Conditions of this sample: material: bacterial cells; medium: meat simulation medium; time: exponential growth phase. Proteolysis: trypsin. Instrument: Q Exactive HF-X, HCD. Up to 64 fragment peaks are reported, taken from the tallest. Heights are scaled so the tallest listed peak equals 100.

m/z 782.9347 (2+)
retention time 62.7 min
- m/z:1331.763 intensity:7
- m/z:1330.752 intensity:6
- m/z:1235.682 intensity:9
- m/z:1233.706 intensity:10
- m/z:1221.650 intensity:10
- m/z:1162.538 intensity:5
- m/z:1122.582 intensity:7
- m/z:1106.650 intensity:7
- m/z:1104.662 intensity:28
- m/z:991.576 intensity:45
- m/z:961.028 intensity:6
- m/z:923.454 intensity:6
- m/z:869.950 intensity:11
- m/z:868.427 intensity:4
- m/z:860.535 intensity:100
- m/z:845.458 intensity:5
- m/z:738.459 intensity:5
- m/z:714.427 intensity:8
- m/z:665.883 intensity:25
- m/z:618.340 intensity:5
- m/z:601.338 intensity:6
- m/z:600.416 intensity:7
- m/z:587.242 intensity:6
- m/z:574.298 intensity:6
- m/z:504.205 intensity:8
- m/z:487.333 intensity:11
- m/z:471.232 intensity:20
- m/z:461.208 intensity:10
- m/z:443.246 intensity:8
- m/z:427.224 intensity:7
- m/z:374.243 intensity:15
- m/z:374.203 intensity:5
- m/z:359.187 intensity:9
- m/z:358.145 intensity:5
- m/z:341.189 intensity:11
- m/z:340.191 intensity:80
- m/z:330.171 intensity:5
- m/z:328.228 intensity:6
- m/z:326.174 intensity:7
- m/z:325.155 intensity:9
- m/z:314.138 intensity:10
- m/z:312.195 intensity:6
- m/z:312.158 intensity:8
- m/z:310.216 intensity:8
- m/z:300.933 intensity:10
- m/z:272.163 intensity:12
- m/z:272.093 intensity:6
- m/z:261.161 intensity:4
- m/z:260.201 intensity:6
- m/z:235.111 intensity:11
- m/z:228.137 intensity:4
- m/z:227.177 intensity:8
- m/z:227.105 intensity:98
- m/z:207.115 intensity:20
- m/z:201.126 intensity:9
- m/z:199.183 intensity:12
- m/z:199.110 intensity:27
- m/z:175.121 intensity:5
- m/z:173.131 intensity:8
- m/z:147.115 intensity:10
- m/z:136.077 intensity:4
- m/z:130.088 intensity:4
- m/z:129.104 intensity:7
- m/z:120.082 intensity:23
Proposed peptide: FSPEIMPYLINLK, probability 99%
Molecular formula: C75H117N15O19S
Theoretical neutral mass: 1563.8371 Da
Intensity explained: 56%
Bonds covered: 10 of 12
Order taken from the database: F1-S2, P7-Y8
Assignments: imm. F at 120.082 | y1-18 at 129.104 | y1-17 at 130.088 | imm. Y at 136.077 | y1 at 147.115 | a2 at 207.115 | b2 at 235.111 | y2 at 260.201 | int SPE at 314.138 | int PEI at 340.191 | y3 at 374.243 | int SPEI at 427.224 | b4 at 461.208 | int PEIM at 471.232 | y4 at 487.333 | b5 at 574.298 | y5 at 600.416 | int PYLIN at 601.338 | y11^2 at 665.883 | int PYLINL at 714.427 | y7 at 860.535 | y8 at 991.576 | y9 at 1104.662 | y10 at 1233.706 | y11 at 1330.752 | y11+i at 1331.763